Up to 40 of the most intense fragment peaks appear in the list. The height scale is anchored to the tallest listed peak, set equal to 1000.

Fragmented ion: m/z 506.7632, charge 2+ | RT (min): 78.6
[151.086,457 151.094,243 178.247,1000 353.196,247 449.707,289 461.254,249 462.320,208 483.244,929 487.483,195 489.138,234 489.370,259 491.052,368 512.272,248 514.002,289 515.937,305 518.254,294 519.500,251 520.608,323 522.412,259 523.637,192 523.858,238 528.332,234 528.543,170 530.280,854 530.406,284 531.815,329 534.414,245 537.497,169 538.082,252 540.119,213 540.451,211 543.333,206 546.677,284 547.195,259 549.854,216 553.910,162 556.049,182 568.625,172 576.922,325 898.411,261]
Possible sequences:
* SLESLTLSY, uncertain
Precursor neutral mass: 1011.512 Da
Fragment annotation:
y4	483.244
b5-H2O	512.272
b5	530.280

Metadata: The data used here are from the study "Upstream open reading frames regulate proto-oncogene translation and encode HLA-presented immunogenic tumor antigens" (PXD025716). The biological material was derived from Homo sapiens. Immunopeptidome study searching for HLA class I ligands derived from upstream open reading frames (uORFs) in malignant and benign tissues to find tumor-associated antigens. This deposit holds only benign CD34-enriched hematopoietic progenitor cells from five donors, each measured in 3 to 5 technical replicate injections. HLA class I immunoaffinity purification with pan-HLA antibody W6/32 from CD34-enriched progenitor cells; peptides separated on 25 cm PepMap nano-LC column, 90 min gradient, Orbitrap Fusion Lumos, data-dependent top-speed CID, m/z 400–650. Sample details: material: CD34-enriched hematopoietic progenitor cells from mobilized blood; clinical group: benign (no hematological malignancy); extract: HLA class I peptides (W6/32 immunoaffinity); method: nano-LC-MS/MS, Orbitrap Fusion Lumos, CID, positive. Protease: none. Acquired with CID fragmentation.